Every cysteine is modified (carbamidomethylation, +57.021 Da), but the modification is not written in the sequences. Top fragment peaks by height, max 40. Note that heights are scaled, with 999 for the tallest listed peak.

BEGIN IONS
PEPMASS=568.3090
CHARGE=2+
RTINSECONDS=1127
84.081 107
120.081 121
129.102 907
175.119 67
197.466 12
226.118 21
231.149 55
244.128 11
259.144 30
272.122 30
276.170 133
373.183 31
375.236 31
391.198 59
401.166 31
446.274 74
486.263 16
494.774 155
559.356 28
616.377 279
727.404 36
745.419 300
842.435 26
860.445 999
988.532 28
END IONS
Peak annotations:
m/z 860.445: y8
m/z 745.419: y7
m/z 616.377: y6
m/z 494.774: y9(2+)
m/z 276.170: b2
m/z 120.081: F immonium
m/z 84.081: K-NH3 immonium
m/z 446.274: y4
m/z 175.119: y1
m/z 391.198: b3
m/z 727.404: y7-H2O
m/z 375.236: y3
m/z 373.183: b3-H2O
m/z 259.144: b2-NH3
m/z 988.532: y9
m/z 559.356: y5
m/z 842.435: y8-H2O
m/z 486.263: y9-NH3(2+)
m/z 244.128: int KD
Sequences that fit:
1. FKDEGLATVR (almost certain, 99%)
Molecular formula: C50H82N14O16 | Theoretical neutral mass: 1134.6033 Da | Share of listed intensity explained: 71% | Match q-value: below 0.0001 | Protein match: Tetrapyrrole biosynthesis uroporphyrinogen III synthase domain-containing protein (SMACR_03490, A0A8S8ZJ85) | Position in protein: 45-54 | Species: Sordaria macrospora | Measured neutral mass: 1134.603 Da | Order not fixed by the main ion series: T8-V9

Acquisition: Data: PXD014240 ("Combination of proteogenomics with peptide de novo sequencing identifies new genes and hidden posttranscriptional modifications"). Sample origin: Sordaria macrospora. The sample was digested using trypsin.